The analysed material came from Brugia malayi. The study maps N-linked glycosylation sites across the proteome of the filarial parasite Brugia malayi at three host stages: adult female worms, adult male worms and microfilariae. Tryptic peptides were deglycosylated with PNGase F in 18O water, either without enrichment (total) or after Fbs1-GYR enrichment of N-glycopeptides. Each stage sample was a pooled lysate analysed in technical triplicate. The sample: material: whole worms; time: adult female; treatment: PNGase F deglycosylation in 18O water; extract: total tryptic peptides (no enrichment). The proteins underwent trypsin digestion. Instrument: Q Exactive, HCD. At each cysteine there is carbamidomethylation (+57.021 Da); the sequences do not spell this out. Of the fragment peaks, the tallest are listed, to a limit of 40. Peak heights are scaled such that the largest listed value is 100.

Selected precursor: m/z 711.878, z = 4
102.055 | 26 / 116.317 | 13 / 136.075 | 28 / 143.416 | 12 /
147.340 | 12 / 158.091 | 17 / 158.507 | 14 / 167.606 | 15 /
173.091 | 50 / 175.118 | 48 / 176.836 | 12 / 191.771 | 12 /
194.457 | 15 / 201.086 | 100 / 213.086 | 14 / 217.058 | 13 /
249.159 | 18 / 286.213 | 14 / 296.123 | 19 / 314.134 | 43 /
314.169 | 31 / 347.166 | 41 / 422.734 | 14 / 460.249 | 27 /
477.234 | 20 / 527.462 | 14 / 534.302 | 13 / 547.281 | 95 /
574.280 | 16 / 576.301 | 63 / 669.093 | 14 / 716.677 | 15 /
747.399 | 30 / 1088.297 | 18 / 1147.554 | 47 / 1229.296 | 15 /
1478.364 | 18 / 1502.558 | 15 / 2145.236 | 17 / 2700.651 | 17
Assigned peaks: 175.12 y1 +R, 347.17 y3 +GD, 460.25 y4 +L, 547.28 y5 +S, 747.40 y7 +SI, 1147.55 y11, 574.28 y11++, 201.09 b2 +AE, 314.17 b3 +I, 477.23 b4 +Y, 576.30 b5 +V, 158.09 y1-NH3, 173.09 a2, 213.09 PD internal, 296.12 PDT-H2O internal, 314.13 PDT internal, 102.06 imm. E, 136.08 imm. Y
Peptide: AEIYVPDTIIQVLLEPSSESISLGDR
Probability correct: 90%
Modifications: none; Calculated mass: 2843.4804 Da; Protein match: UNC-52/Perlecan, putative (Bm8494, A0A4E9FES7); Protein positions: 2439-2464; Order taken from the database: A1-E2, P6-E15, P16-E19, S20-I21, G24-D25